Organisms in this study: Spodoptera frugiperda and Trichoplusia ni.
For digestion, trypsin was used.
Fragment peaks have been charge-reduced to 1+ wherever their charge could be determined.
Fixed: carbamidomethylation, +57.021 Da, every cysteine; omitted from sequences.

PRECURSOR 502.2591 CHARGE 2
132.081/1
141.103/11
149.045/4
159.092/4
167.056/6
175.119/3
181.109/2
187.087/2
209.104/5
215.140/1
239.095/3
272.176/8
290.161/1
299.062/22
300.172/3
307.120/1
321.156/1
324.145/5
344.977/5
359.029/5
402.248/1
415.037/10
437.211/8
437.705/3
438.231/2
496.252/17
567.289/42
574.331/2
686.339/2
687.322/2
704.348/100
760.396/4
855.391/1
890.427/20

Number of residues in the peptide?
Length: 8 residues.

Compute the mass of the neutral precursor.
With 1.00728 as the proton mass, (m/z − 1.00728) × 2 = 1002.504 Da.

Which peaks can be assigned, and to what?
159.092: imm W | 175.119: y1 | 181.109: internal-HA-CO | 209.104: internal-HA | 272.176: a2 | 300.172: b2 | 321.156: y2-NH3 | 324.145: internal-WH | 496.252: y4 | 567.289: y5 | 686.339: y6-H2O | 687.322: y6-NH3 | 704.348: y6 | 890.427: y7

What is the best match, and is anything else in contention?
IWHAGTYR
Confidence: secure, 99%
Other possibilities: nothing close

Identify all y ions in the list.
y1, y4, y5, y6 and y7.

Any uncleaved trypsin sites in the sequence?
None present.

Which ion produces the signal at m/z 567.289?
m/z 567.289 represents y5, namely the last 5 residues (AGTYR), charge 1+.